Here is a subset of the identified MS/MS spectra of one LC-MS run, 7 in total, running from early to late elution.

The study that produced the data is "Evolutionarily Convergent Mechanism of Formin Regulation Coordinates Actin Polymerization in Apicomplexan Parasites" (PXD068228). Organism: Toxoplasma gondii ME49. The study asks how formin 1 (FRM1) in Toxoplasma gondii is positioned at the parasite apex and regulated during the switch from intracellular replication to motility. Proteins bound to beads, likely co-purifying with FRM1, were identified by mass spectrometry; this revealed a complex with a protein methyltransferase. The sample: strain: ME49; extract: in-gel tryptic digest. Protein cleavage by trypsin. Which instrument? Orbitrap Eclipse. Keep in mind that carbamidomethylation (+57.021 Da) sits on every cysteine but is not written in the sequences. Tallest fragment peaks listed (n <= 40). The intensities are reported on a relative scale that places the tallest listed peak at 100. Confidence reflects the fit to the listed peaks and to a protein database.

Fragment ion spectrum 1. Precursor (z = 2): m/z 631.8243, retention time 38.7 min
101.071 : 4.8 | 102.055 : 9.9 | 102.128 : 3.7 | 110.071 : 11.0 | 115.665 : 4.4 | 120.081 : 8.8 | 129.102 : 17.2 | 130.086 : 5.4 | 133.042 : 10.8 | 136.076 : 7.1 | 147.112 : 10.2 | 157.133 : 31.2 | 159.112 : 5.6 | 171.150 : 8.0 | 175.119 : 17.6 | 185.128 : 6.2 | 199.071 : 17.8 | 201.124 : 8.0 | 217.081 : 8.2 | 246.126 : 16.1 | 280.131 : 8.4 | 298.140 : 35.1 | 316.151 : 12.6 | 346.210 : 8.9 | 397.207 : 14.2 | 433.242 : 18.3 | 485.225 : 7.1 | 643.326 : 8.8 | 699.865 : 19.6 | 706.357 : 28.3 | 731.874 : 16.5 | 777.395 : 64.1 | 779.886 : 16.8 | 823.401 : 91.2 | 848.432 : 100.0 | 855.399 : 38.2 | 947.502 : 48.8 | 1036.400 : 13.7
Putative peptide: ESVVAACLSAQK
Chance of being right: 0.99
Calculated monoisotopic mass: 1261.6336 Da
Annotation: imm. Q 101.071; a1 102.055; y1-H2O 129.102; y1-NH3 130.086; imm. C(cam) 133.042; y1 147.112; b2-H2O 199.071; int LS 201.124; b2 217.081; b3-H2O 298.140; b3 316.151; y3 346.210; b4-H2O 397.207; y4 433.242; y6 706.357; y7 777.395; y8 848.432; y9 947.502

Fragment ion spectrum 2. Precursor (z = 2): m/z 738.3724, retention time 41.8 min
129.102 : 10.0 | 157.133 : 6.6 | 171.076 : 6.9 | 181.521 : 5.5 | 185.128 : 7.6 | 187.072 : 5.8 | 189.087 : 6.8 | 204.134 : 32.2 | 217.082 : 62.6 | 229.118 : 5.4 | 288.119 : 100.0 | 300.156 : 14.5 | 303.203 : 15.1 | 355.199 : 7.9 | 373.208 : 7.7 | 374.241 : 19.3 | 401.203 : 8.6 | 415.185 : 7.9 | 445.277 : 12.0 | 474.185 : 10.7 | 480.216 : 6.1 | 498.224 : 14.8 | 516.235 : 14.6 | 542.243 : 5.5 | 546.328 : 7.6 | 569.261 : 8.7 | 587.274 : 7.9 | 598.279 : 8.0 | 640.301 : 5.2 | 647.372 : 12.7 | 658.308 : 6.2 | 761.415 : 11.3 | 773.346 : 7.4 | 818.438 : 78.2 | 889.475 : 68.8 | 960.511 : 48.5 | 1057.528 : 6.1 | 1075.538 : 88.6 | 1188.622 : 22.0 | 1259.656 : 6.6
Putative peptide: TDALDAAGNTTAAVGK
Chance of being right: 0.99
Calculated monoisotopic mass: 1474.7264 Da
Annotation: y1-H2O 129.102; int AL-CO 157.133; int AL 185.128; int DA 187.072; a2 189.087; y2 204.134; b2 217.082; int LD 229.118; b3 288.119; int DAL 300.156; y3 303.203; a4 373.208; y4 374.241; b4 401.203; int DALD 415.185; y5 445.277; b5-H2O 498.224; b5 516.235; y6 546.328; b6-H2O 569.261; b7-H2O 640.301; y7 647.372; b7 658.308; y8 761.415; y9 818.438; y10 889.475; y11 960.511; y12-H2O 1057.528; y12 1075.538; y13 1188.622; y14 1259.656

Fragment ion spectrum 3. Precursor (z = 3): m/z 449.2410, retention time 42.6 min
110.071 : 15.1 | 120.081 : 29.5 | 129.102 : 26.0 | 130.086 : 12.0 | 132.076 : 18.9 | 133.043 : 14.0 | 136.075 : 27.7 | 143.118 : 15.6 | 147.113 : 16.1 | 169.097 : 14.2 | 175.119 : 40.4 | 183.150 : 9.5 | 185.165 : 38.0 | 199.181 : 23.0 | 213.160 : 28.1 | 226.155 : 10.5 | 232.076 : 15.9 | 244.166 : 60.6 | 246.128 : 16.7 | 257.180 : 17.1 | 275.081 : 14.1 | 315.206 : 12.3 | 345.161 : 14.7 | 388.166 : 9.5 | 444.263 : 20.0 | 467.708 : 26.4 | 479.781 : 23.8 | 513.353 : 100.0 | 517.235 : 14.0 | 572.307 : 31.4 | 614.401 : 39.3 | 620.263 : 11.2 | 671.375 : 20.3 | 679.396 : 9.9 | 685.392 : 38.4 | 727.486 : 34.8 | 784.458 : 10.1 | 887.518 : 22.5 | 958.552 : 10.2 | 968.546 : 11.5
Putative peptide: NCLACLTPIKR
Chance of being right: 0.99
Calculated monoisotopic mass: 1344.7006 Da
Annotation: imm. C(cam) 133.043; y1 175.119; y4(2+) 257.180; b2 275.081; int CLA 345.161; b3 388.166; y7(2+) 444.263; y8(2+) 479.781; y4 513.353; y5 614.401; y6 727.486; y7 887.518; y8 958.552

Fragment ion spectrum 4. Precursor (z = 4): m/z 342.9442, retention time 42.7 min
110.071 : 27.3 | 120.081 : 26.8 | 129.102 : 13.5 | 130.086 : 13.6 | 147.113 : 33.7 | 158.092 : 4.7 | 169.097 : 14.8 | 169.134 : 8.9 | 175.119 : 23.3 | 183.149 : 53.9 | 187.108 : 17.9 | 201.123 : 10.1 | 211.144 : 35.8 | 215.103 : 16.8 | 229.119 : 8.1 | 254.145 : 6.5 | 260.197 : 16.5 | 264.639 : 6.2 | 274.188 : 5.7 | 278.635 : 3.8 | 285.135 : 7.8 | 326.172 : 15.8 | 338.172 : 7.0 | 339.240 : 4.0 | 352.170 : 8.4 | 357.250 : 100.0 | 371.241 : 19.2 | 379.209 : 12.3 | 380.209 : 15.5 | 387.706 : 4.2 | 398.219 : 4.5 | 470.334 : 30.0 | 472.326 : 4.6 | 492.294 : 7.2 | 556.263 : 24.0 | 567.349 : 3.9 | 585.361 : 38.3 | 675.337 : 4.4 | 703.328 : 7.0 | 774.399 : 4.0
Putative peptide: FRDHFVPVPVR
Chance of being right: 0.99
Calculated monoisotopic mass: 1367.7462 Da
Annotation: imm. H 110.071; imm. F 120.081; y1-NH3 158.092; y1 175.119; y2 274.188; b4(2+) 278.635; b5(2+) 352.170; y3 371.241; b4 556.263; a5 675.337; b5 703.328

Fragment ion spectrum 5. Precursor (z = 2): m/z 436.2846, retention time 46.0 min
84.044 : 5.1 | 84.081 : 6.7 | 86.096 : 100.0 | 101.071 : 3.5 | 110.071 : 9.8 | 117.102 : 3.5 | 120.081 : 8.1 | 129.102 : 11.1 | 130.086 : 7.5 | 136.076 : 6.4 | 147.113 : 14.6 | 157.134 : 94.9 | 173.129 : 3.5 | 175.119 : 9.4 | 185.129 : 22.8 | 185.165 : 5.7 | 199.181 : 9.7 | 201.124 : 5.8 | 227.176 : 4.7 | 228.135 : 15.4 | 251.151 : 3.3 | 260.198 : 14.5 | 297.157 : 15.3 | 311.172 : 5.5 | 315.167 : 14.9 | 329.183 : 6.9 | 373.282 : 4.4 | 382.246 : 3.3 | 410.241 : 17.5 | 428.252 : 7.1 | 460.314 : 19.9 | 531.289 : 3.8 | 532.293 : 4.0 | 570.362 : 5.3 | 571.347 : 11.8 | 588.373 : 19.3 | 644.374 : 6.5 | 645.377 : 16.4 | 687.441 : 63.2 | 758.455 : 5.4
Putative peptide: AIVQSIIK
Chance of being right: 0.99
Calculated monoisotopic mass: 870.5539 Da
Annotation: imm. Q-NH3 84.044; imm. K-NH3 84.081; imm. L/I 86.096; imm. Q 101.071; y1-H2O 129.102; y1-NH3 130.086; y1 147.113; a2 157.134; int SI-CO 173.129; b2 185.129; int II-CO 199.181; int SI 201.124; int II 227.176; int VQ 228.135; y2 260.198; int VQS-H2O 297.157; int QSI-H2O 311.172; int VQS 315.167; int QSI 329.183; y3 373.282; int IVQS 428.252; y4 460.314; y5-H2O 570.362; y5-NH3 571.347; y5 588.373; y6 687.441

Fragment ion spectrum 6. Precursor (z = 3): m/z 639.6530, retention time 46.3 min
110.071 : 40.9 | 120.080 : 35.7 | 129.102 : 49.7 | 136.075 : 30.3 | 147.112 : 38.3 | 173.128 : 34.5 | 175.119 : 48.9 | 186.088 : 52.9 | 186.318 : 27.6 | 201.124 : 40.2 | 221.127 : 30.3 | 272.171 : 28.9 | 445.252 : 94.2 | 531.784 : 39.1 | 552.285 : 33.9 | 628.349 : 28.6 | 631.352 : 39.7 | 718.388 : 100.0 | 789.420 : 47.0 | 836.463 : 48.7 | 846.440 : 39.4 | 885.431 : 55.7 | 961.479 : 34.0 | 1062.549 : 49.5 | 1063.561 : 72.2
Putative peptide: ANLQAAASASADGASSVAAQR
Chance of being right: 0.90
Calculated monoisotopic mass: 1915.9348 Da
Annotation: y1 175.119; b2 186.088; y4 445.252; y6 631.352; y7 718.388; y8 789.420; y9 846.440; b10 885.431; y10 961.479

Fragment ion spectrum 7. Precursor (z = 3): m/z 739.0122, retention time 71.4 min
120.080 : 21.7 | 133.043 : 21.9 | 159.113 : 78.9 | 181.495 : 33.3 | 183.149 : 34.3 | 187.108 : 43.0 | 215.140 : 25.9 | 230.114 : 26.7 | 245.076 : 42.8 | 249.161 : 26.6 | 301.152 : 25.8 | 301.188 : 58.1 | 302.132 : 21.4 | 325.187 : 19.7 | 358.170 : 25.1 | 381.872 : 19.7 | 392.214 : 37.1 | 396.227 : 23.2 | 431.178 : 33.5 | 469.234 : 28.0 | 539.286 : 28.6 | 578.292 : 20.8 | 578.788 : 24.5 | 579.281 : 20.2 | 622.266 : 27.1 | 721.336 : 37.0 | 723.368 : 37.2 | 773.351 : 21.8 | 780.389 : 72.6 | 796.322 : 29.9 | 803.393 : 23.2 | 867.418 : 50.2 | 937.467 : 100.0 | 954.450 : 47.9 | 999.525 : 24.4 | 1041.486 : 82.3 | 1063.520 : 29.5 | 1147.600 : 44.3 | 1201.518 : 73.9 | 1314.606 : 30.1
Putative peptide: SVDEITQQLCSSSGPSFSGTK
Chance of being right: 0.99
Calculated monoisotopic mass: 2214.0110 Da
Annotation: imm. F 120.080; imm. C(cam) 133.043; a2 159.113; b2 187.108; int IT 215.140; int TQ 230.114; int DE 245.076; b3 302.132; int TQQ 358.170; y4 392.214; b4 431.178; y5 539.286; y7 723.368; y8 780.389; y9 867.418; y10 954.450; y11 1041.486; y12 1201.518; y13 1314.606